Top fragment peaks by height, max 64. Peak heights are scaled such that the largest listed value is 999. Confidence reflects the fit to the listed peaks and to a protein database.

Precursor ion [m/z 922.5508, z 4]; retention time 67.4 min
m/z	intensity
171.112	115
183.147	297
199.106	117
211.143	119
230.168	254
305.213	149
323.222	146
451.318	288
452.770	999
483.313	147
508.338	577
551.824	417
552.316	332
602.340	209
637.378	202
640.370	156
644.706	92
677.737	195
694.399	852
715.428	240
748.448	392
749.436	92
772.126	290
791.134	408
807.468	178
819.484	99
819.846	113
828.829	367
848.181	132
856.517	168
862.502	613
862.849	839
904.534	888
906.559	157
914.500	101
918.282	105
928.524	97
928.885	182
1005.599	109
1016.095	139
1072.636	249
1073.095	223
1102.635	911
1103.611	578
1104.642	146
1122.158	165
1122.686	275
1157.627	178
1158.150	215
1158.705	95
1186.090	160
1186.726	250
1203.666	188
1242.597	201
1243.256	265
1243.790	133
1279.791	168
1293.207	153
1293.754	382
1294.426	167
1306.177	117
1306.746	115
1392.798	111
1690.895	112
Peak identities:
internal VA: 171.11
internal PL-CO: 183.15
internal TP: 199.11
internal PL: 211.14
intact tag: 305.21
y1: 451.32
y6^2: 452.77
b3^2: 483.31
y2: 508.34
y8^2: 551.82
y9^2: 602.34
y3: 637.38
b6^2: 640.37
b9^3: 644.71
b10^3: 677.74
y4: 694.40
b11^3: 715.43
b12^3: 748.45
b13^3: 772.13
b14^3: 791.13
y5: 807.47
b15^3: 828.83
b16^3: 862.50
y6: 904.53
p-NH3^4: 918.28
b10^2: 1016.10
b11^2: 1072.64
y8: 1102.64
b12^2: 1122.16
y9: 1203.67
Likeliest peptide: [+304.2071]-LK[+304.2071]DQADGK[+304.2071]YVLVAGITPTPLGEGK[+304.2071] (fairly high)
Molecular formula: C143[13C]28H284N32[15N]8O47
Theoretical neutral mass: 3686.1765 Da
Error: -0.6 ppm
Matched intensity: 59%
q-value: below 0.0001

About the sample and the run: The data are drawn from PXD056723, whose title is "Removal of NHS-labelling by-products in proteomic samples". The study covers Homo sapiens and Bos taurus. Recorded for this sample: strain: Expi293; material: cell line tryptic peptides; treatment: Tris quench. Digestion enzyme: trypsin. Mass spectrometer Orbitrap Ascend, fragmentation HCD.